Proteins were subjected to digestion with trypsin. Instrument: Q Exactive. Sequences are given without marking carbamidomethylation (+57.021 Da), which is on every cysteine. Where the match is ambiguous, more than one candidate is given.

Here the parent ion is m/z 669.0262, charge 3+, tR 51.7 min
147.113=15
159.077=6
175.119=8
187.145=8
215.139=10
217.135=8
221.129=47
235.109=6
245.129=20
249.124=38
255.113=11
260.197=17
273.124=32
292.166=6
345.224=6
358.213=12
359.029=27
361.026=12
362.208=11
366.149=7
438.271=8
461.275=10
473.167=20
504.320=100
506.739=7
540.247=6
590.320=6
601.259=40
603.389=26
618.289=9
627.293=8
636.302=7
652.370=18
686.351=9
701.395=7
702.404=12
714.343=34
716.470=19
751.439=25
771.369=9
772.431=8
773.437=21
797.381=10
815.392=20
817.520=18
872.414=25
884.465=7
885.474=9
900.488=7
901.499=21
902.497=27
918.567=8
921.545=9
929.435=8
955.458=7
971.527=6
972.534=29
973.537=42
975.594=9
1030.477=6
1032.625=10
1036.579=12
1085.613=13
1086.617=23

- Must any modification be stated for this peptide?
  None to report.

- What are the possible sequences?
    GREEELTGTGGTTLVPFLK | confident

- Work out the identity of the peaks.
  y(1) 147.113
y(2) 260.197
internal PFL 358.213
y(4) 504.320
b(10)-H2O^2 506.739
b(5) 601.259
y(5) 603.389
b(13)-H2O^2 636.302
a(6) 686.351
b(6) 714.343
y(6) 716.470
b(7)-H2O 797.381
b(7) 815.392
y(7) 817.520
b(8) 872.414
y(8) 918.567
b(9)-H2O 955.458
y(9) 975.594
b(10) 1030.477

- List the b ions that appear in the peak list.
  b5, b6, b7, b8 and b10.